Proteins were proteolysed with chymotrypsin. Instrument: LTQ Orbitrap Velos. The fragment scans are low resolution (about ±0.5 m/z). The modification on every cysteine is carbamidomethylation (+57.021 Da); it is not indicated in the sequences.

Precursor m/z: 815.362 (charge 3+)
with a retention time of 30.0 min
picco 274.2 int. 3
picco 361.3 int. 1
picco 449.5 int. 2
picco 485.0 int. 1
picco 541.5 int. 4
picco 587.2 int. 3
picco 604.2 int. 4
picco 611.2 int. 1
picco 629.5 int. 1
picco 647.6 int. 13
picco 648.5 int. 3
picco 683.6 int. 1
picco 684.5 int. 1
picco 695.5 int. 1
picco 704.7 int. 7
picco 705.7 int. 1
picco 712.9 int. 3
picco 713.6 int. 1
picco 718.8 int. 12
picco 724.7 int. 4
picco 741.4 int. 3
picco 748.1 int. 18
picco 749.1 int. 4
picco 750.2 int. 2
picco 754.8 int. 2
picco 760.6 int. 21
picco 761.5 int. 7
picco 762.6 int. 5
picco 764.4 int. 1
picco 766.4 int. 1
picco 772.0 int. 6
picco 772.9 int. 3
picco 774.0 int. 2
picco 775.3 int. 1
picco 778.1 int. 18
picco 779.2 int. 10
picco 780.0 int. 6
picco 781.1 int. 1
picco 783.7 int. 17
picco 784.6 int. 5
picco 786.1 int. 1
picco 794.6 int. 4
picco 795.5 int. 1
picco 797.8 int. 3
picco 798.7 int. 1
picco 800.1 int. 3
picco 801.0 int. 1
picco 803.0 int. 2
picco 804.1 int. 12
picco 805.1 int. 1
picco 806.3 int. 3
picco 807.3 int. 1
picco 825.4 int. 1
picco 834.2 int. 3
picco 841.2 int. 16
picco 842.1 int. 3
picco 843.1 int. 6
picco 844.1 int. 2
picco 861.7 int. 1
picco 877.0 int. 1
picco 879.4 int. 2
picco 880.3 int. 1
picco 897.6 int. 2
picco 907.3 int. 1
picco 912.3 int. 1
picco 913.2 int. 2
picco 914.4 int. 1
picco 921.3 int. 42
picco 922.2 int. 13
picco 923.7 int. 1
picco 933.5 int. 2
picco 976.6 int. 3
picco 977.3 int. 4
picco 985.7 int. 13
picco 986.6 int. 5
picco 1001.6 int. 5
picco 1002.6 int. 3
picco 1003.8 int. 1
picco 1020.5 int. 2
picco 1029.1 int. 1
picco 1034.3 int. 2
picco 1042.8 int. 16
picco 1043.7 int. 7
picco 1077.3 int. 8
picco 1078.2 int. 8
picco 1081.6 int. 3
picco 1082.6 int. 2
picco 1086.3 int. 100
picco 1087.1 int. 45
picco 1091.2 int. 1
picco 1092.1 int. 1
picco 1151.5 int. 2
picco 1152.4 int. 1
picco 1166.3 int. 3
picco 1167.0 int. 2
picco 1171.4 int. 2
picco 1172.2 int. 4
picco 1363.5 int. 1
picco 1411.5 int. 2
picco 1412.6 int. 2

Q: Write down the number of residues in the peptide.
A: Its length is 21 residues.

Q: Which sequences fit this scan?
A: LCSNECDASNPDLAHPPRLMF
Reliability: near certain, 99%

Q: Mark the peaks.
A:
ion	m/z
b2	274.2
y9²⁺	541.5
b5-NH3	587.2
b5	604.2
y11²⁺	647.6
y12²⁺	704.7
y19-H2O³⁺ or y19-NH3³⁺	718.8
y13²⁺	748.1
y6 or b20³⁺	760.6
y20³⁺	778.1
y14²⁺	783.7
y15²⁺	841.2
b15²⁺	843.1
y7	897.6
y16²⁺	921.3
y17²⁺	985.7
y18²⁺	1042.8
y9	1081.6
y9 iso1	1082.6
y19²⁺	1086.3
y20²⁺	1166.3

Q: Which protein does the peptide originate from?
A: Netrin-G2 (NTNG2, Q96CW9), residues 76 to 96.

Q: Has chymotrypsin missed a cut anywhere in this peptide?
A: Cleavage was missed after L1, L13 and L19, for a total of 3.